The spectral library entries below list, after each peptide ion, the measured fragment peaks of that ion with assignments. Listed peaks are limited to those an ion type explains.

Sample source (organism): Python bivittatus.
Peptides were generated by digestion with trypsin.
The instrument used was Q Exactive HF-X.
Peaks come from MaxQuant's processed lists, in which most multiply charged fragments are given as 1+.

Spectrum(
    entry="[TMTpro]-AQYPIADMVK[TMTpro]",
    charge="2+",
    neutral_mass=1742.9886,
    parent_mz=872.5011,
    mass=[305.214,348.256,376.251,397.208,451.320,476.315,504.310,528.249,550.389,627.318,639.378,667.373,681.429,764.425,796.455,849.520,867.493,877.511,948.548,980.578,1059.621,1063.575,1077.630,1194.615,1240.694,1293.684,1351.726,1368.752,1743.995],
    h=[17,14,49,11,60,10,70,6,18,5,33,81,45,5,20,6,25,19,14,5,3,30,80,16,17,15,5,7,100],
    label=["whole tag","a1","b1","PIAD internal","y1","a2","b2","PIADM internal","y2","PIADMV internal","a3","b3","y3","b4","y4","a5","y5","b5","b6","y6","y7-H2O","b7","y7","b8","y8","b9","y9-NH3","y9","precursor"]
)
P(correct): 99%

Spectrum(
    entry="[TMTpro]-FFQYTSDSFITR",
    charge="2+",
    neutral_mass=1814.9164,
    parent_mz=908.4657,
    mass=[112.087,120.081,136.076,158.092,175.119,235.107,259.140,276.134,276.167,305.214,372.224,389.250,424.288,452.283,536.320,571.356,599.351,605.341,623.351,699.416,727.410,738.378,825.410,862.478,890.474,926.457,991.521,1060.541,1089.521,1193.579,1200.557,1217.580,1262.603,1280.610,1364.649,1399.685,1409.668,1427.679,1540.762,1624.774,1815.923],
    h=[2,9,4,3,19,2,7,2,4,10,2,2,13,27,3,4,11,2,72,3,16,4,5,3,10,9,8,2,11,10,5,9,4,6,22,2,3,3,2,2,100],
    label=["R-NH3 immonium","F immonium","Y immonium","y1-NH3","y1","SF internal","y2-NH3","FQ internal","y2","whole tag","y3-NH3","y3","a1","b1","y4","a2","b2","y5-H2O","y5","a3","b3","y6","y7","a4","b4","y8","b5","b6-H2O","y9","b7","y10-NH3","y10","b8-H2O","b8","y11","a9","b9-H2O","b9","b10","b11-NH3","precursor"]
)
P(correct): 99%

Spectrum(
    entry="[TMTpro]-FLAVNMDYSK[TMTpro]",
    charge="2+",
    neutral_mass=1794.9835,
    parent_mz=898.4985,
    mass=[136.076,246.091,305.214,361.118,424.288,451.320,452.283,537.373,538.352,565.367,608.409,636.404,701.415,707.477,735.472,816.442,821.520,849.516,947.483,952.558,980.556,1044.500,1061.525,1078.557,1095.583,1160.594,1213.612,1230.645,1231.632,1258.642,1344.715,1345.686,1795.990],
    h=[4,3,33,3,36,32,97,10,37,73,9,100,56,9,51,25,3,37,18,3,13,6,42,2,50,24,4,5,24,12,12,5,66],
    label=["Y immonium","NM internal","whole tag","NMD internal","a1","y1","b1","a2","y2","b2","a3","b3","y3","a4","b4","y4","a5","b5","y5","a6","b6","y6-NH3","y6","b7-NH3","b7","y7","y8-H2O","a8","y8","b8","y9","b9","precursor"]
)
P(correct): 99%